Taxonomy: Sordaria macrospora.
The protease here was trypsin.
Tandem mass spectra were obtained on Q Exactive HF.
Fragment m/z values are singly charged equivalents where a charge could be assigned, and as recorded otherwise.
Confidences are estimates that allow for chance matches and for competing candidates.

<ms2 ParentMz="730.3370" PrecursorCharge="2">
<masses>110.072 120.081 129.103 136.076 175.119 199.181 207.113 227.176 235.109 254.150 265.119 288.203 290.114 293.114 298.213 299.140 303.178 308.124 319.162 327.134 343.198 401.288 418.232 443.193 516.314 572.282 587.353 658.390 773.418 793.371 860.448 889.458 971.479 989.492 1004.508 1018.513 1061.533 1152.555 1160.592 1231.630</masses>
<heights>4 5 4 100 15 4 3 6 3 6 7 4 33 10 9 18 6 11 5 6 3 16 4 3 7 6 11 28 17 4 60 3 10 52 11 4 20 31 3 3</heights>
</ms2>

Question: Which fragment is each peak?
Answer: 175.12 y1 +R; 288.20 y2 +I; 401.29 y3 +L; 516.31 y4 +D; 587.35 y5 +A; 658.39 y6 +A; 773.42 y7 +D; 860.45 y8 +S; 989.49 y9 +E; 1152.56 y10 +Y; 308.12 b3 +GSY; 971.48 y9-H2O; 290.11 b3-H2O; 199.18 internal LI-CO; 227.18 internal LI; 265.12 internal YE-CO; 293.11 internal YE; 299.14 internal YY-CO; 327.13 internal YY; 136.08 Imm-Y

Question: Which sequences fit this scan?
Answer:
#1 GSYYESDAADLIR (prob. 0.99)

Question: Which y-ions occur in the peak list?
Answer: y1, y2, y3, y4, y5, y6, y7, y8, y9 and y10.

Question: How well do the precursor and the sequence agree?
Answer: Error -2.2 ppm vs. calculated m/z 730.3386.

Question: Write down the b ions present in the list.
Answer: b3.

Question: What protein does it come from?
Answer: Protein kinase domain-containing protein (SMACR_08748, A0A8S9A1P5), residues 109 to 121.